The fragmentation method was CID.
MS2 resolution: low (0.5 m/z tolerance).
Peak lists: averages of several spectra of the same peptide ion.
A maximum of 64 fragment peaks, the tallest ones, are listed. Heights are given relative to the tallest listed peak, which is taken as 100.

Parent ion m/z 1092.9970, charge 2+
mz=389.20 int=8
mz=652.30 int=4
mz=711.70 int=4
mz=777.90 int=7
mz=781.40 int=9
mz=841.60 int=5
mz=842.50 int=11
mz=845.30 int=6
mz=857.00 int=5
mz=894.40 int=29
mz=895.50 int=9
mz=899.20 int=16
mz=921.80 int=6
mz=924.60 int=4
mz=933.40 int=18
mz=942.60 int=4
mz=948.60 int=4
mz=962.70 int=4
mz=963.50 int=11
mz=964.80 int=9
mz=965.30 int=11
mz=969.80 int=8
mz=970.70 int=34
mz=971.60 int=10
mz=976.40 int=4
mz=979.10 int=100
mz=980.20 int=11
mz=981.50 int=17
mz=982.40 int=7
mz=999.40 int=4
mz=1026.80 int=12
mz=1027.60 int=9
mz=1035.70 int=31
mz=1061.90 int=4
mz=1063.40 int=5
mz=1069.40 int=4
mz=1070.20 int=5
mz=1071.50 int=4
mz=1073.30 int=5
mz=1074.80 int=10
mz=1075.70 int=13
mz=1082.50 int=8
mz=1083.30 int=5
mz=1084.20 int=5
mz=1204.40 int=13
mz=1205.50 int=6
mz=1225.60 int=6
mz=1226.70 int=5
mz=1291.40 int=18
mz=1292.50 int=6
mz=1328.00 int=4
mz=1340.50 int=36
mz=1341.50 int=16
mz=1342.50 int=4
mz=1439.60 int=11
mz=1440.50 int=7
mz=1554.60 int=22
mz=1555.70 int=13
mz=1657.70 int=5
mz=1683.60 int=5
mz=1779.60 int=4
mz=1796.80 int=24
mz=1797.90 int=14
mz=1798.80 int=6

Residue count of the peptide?
Residue count: 19.

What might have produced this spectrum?
DEGGRHEISPFDVDEIC(+57.02)PI, probability 0.99

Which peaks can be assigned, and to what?
979.10 is b17 2+, 1340.50 is b12, 970.70 is y17 2+, 1035.70 is y18 2+, 894.40 is b8, 1796.80 is b16, 1554.60 is b14, 933.40 is y16-H2O 2+, 1291.40 is y11, 981.50 is b9, 1341.50 is b12 isotope, 1797.90 is b16 isotope, 1204.40 is y10, 1555.70 is b14 isotope, 842.50 is b15 2+, 963.50 is b9-H2O, 1439.60 is b13, 895.50 is b8 isotope, 781.40 is b7, 389.20 is y3, 982.40 is b9 isotope, 1440.50 is b13 isotope, 1292.50 is y11 isotope, 1205.50 is y10 isotope, 845.30 is y7, 1225.60 is b11, 1683.60 is b15, 1226.70 is b11 isotope, 1779.60 is b16-NH3, 652.30 is b6